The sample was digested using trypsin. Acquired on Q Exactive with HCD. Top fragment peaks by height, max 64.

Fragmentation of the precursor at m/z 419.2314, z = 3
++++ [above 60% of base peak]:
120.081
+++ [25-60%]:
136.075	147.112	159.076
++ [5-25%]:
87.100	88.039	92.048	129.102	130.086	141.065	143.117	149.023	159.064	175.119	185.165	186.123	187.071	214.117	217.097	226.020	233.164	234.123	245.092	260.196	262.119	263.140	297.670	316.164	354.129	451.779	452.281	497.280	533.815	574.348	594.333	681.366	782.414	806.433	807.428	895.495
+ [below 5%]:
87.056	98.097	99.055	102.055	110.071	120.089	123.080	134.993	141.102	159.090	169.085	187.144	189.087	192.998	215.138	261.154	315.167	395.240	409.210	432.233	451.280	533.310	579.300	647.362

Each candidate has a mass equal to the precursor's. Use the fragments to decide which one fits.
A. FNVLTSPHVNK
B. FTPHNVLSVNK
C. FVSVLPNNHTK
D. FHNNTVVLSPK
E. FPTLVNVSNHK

Chosen: A (FNVLTSPHVNK). Ion matches (b and y): 9 for A, 2 for B, 1 for C, 1 for D and 1 for E.

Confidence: almost certain, 99%
What each peak is: 87.056: imm(N), 110.071: imm(H), 120.081: imm(F), 129.102: y1-H2O, 130.086: y1-NH3, 147.112: y1, 234.123: a2, 245.092: b2-NH3, 261.154: y2, 262.119: b2, 297.670: y5++, 497.280: y4, 594.333: y5, 681.366: y6, 782.414: y7, 895.495: y8